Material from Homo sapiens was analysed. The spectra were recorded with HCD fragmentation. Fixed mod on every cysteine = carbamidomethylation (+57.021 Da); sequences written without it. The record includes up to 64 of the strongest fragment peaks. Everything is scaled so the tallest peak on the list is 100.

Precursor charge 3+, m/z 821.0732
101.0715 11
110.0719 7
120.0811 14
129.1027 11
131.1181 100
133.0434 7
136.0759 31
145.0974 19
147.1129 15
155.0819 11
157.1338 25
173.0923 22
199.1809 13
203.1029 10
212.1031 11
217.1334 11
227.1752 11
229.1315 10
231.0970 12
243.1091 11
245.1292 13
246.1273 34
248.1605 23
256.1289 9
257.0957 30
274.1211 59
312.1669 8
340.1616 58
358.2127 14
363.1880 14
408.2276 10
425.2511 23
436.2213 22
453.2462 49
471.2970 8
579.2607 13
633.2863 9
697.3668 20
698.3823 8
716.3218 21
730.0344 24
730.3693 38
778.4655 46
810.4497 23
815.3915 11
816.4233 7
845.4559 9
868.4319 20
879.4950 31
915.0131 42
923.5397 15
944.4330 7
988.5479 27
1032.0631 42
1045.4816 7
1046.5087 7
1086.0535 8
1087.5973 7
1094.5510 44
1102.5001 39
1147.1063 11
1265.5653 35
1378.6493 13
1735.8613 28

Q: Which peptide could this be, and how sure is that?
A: LCPGGQLPFLLYGTEVHTDTN(deam)K
Probability: 0.99

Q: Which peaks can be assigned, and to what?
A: 101.0715 = imm Q | 110.0719 = imm H | 120.0811 = imm F | 129.1027 = y1-H2O | 133.0434 = imm C(cam) | 136.0759 = imm Y | 147.1129 = y1 | 173.0923 = y3-H2O^2 | 212.1031 = internal-PGG | 231.0970 = y4-NH3^2 | 243.1091 = internal-GGQ | 246.1273 = a2 | 274.1211 = b2 | 340.1616 = internal-PGGQ | 358.2127 = internal-LPF | 363.1880 = y3 | 453.2462 = internal-PGGQL | 471.2970 = internal-LPFL | 579.2607 = y5 | 633.2863 = y11^2 | 716.3218 = y6 | 730.0344 = y20^3 | 730.3693 = y20^3 isotope | 815.3915 = y7 | 868.4319 = y15^2 | 944.4330 = y8 | 1045.4816 = y9 | 1094.5510 = y20^2 | 1102.5001 = y10 | 1265.5653 = y11 | 1378.6493 = y12 | 1735.8613 = y15